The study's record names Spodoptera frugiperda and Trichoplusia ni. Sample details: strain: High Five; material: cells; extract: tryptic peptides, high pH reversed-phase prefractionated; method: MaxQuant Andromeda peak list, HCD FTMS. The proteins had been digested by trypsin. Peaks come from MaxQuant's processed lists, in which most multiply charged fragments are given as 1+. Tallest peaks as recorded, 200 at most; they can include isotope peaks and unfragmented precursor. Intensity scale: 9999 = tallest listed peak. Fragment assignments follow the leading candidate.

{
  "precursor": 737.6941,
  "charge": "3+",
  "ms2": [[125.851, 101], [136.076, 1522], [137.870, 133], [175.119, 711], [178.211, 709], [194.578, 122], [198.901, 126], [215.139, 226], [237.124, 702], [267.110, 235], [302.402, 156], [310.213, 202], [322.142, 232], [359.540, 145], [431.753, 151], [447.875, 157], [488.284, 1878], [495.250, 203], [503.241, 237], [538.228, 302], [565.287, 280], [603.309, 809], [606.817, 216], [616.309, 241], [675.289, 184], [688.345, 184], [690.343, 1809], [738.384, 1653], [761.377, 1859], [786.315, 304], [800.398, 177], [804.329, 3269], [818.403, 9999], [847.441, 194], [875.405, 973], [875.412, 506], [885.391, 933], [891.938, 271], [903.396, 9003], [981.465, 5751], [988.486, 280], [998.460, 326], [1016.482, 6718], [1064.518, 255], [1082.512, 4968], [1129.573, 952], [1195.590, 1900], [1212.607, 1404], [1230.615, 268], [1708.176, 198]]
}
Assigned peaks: 175.119: y1, 488.284: y4, 603.309: y5, 690.343: y6, 761.377: y7, 818.403: y8, 981.465: y9, 1082.512: y10, 1195.590: y11, 267.110: b2, 503.241: b4, 675.289: b6, 804.329: b7, 903.396: b8, 1016.482: b9, 1129.573: b10, 565.287: b10++, 1230.615: b11, 800.398: y8-H2O, 786.315: b7-H2O, 885.391: b8-H2O, 998.460: b9-H2O, 1212.607: b11-H2O, 688.345: b12-H2O++, 875.405: a8, 988.486: a9, 215.139: int LT, 322.142: int TYG, 136.076: immonium Y
Assignment: EHVHGDEVILTYGASDLAER, probability 0.99
Molecular formula: C95H147N27O34
Calculated mass: 2210.0604 Da
Bond coverage: 14 of 19
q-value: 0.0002
Species: Trichoplusia ni
Order not shown by the fragments: E1-H2, V3-H4, G5-D6, L17-E19